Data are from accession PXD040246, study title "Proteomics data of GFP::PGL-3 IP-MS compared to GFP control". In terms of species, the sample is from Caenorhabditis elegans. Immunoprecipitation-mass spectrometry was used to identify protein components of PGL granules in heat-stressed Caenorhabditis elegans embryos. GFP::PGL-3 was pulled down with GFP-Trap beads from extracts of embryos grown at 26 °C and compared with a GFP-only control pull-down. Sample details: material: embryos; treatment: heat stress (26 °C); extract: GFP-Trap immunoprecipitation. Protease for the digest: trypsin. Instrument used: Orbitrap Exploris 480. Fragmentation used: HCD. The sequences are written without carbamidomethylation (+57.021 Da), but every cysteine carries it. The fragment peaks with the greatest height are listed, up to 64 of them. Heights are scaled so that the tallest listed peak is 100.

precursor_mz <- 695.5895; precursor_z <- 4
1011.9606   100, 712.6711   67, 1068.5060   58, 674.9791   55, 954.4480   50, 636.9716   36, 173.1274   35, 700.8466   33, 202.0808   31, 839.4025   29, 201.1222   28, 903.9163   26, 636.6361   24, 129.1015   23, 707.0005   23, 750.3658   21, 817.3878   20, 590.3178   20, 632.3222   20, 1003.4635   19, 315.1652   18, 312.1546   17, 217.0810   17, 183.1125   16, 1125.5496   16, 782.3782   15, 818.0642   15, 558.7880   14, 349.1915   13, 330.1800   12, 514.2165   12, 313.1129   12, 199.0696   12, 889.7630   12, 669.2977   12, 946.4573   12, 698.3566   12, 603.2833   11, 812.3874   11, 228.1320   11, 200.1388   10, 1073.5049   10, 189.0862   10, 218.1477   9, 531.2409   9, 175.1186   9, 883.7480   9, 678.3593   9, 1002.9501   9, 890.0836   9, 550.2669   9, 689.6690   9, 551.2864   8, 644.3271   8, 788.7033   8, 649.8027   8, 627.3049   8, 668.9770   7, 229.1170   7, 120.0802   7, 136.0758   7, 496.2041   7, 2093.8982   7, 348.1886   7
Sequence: LSESNLLDTENYHFASRPDTQVSR 99%
Monoisotopic mass: 2778.3209 Da | Backbone bonds with an ion: 14 of 23 | From protein: Dihydropyrimidine dehydrogenase [NADP(+)] (dpyd-1, Q18164) | Species: Caenorhabditis elegans | Precursor neutral mass: 2778.329 Da | Order taken from the database: L1-S2, S4-N5, A15-D19, T20-S23
Ion assignments: 175.12 (y1), 590.32 (y5), 558.79 (y10^2), 632.32 (y11^2), 700.85 (y12^2), 782.38 (y13^2), 839.40 (y14^2), 903.92 (y15^2), 954.45 (y16^2), 636.64 (y16^3), 1011.96 (y17^2), 674.98 (y17^3), 1068.51 (y18^2), 712.67 (y18^3), 750.37 (y19^3), 817.39 (y21^3), 201.12 (b2), 531.24 (b5), 644.33 (b6), 550.27 (y10-NH3^2), 1002.95 (y17-H2O^2), 1003.46 (y17-NH3^2), 183.11 (b2-H2O), 312.15 (b3-H2O), 514.22 (b5-NH3), 627.30 (b6-NH3), 173.13 (a2), 189.09 (int SE-CO), 199.07 (int SE-H2O), 200.14 (int NL-CO), 202.08 (int SN), 217.08 (int SE), 228.13 (int NL), 229.12 (int LD), 315.17 (int SNL), 120.08 (imm(F)), 136.08 (imm(Y)), 636.97 (y16^3 13C)